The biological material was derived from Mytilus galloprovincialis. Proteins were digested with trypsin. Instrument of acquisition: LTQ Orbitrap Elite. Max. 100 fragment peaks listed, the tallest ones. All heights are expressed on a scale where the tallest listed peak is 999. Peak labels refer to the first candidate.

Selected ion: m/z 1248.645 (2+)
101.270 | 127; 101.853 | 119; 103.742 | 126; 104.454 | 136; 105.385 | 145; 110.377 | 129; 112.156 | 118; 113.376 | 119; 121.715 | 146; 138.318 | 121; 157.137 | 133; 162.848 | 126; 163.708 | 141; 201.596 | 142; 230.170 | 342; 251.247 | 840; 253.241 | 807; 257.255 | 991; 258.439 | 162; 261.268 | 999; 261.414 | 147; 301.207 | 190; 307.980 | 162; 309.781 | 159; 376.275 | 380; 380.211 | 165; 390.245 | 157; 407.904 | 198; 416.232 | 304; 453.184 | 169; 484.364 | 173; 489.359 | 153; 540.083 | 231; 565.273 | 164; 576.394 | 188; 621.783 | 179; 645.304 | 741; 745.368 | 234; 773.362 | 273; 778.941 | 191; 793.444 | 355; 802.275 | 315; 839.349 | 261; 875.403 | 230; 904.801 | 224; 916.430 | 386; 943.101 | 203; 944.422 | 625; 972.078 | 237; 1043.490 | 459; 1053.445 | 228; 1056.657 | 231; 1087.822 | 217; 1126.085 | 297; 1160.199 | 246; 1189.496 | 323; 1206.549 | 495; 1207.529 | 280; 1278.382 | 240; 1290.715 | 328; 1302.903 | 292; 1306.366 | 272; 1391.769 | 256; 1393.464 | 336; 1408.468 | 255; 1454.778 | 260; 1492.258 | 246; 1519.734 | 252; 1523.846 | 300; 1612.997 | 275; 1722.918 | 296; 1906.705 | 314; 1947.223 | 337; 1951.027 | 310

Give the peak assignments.
intact tag = 230.170, b1+ = 301.207, y1+ = 376.275, b2+ = 416.232, y2+ = 489.359, y3+ = 576.394, b4+ = 645.304, a5+ = 745.368, b5+ = 773.362, y5+ = 793.444, a7+ = 916.430, b7+ = 944.422, b8+ = 1043.490, b9+ = 1206.549, y10+ = 1290.715

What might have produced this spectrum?
[TMT6plex]-ADNDQGNVYLVEGVC[Carbamidomethyl]GSLK[TMT6plex] [near certain]

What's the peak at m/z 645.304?
What appears at m/z 645.304 is b4+, namely the first 4 residues (ADND), charge 1+.

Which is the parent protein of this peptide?
Short-chain collagen C4-like (MGAL_10B013661, A0A8B6FC70), residues 214 to 232 (not unique: other genes encoding it, 2).